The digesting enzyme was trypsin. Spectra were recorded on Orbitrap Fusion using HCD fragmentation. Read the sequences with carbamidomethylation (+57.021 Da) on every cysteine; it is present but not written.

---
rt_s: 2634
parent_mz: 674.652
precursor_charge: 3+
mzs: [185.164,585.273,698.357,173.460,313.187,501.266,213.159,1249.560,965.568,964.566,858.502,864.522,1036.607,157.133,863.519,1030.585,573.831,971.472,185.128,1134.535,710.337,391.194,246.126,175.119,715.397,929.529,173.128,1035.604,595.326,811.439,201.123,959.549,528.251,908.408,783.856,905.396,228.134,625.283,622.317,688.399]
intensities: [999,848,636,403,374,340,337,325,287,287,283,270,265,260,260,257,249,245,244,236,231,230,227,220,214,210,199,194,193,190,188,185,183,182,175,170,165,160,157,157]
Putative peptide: VLNEM[+15.9949]GIDYCIIGHSER
Match confidence: very high
Competing matches: nothing close
Modified residues: oxidation on M5
Monoisotopic mass: 2020.9346 Da
Cleavages seen: 12 of 16
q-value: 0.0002
Precursor neutral mass: 2020.934 Da
Residues whose order the peaks leave open: V1-L2, N3-E4, G6-I7, S15-E16
Fragment annotation: 175.12 [y1], 185.16 [a2], 213.16 [b2], 228.13 [int LN], 391.19 [y3], 528.25 [y4], 585.27 [y5], 625.28 [y10^2], 698.36 [y6], 710.34 [y12^2], 783.86 [y13^2], 811.44 [y7], 905.40 [y15^2], 971.47 [y8], 1134.54 [y9], 1249.56 [y10]